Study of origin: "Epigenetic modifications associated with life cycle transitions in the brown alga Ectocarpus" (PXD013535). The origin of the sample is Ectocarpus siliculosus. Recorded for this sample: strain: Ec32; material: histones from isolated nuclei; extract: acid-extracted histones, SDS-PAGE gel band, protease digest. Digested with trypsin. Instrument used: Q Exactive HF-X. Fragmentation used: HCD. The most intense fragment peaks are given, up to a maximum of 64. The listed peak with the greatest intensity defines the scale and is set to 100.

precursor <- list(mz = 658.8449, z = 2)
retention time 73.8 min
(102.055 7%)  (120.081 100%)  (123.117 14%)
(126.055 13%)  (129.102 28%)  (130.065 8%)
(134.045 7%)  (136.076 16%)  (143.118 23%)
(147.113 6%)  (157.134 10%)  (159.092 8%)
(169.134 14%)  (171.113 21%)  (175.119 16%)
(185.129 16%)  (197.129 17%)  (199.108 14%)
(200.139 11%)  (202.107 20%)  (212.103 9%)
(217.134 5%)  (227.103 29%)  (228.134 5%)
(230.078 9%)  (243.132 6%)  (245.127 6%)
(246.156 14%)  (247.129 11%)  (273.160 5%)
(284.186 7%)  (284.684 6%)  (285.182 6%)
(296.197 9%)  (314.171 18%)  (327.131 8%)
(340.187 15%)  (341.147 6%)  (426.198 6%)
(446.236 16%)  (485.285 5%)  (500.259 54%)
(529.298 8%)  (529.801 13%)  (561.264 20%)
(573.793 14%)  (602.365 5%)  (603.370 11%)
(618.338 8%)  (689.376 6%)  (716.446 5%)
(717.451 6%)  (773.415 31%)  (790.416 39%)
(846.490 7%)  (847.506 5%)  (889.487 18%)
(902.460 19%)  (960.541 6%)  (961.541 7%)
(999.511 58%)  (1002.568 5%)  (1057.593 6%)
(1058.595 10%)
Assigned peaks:
175.119  y1
246.156  y2
446.236  y4
561.264  y5
773.415  y7
902.460  y8
999.511  y9
500.259  y9++
573.793  y10++
171.113  b2
143.118  a2
199.108  int. PE-CO
217.134  int. FP-CO
227.103  int. PE
243.132  int. EL
245.127  int. FP
340.187  int. PEL
102.055  imm(E)
120.081  imm(F)
Assignment: GIFPELVDAEAR
Certainty: 99%
Not ruled out: none
Modifications: none | Formula: C59H93N15O19 | Theoretical neutral mass: 1315.6772 Da | Bonds covered: 8 of 11 | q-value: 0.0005 | Protein's organism: Ectocarpus siliculosus | Residues the ladder does not order: G1-I2, L6-V7, A9-E10